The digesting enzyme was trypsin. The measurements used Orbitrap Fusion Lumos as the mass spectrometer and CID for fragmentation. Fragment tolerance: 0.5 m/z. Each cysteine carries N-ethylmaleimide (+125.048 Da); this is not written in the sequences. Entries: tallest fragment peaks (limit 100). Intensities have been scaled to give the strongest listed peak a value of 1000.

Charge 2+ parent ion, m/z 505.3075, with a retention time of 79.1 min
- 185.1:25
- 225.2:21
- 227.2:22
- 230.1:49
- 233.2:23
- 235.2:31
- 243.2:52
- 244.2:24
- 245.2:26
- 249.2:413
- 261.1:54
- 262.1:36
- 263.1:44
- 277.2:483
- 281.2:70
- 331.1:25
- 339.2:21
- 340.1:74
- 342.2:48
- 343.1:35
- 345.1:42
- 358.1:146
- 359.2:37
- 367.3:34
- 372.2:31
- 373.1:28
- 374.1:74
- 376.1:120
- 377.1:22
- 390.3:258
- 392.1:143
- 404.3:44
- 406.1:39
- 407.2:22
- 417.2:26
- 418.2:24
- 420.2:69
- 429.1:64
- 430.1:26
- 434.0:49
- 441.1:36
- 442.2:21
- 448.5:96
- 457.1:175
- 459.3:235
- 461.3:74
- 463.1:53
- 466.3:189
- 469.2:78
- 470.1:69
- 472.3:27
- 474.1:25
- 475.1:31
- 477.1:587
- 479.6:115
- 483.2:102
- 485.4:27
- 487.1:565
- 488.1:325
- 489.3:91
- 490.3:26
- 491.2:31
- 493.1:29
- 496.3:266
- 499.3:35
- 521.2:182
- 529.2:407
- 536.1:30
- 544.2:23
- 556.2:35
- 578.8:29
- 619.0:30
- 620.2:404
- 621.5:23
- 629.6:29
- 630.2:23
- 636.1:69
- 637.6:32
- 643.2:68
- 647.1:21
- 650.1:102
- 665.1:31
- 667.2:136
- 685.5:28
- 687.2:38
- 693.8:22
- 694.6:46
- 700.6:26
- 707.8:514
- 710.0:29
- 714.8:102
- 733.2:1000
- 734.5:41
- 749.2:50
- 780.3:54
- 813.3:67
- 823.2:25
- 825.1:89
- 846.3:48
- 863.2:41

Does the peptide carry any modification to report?
No, nothing to report.

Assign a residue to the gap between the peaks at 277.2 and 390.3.
The gap comes to 113.1. The residue that fits is leucine or isoleucine (L/I), residue mass 113.1.

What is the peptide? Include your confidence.
YLIVFLNK (very high)

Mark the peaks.
a2: 249.2
b2: 277.2
b3-H2O: 372.2
y3: 374.1
b3: 390.3
p-H2O++: 496.3
y4: 521.2
y5: 620.2
y6: 733.2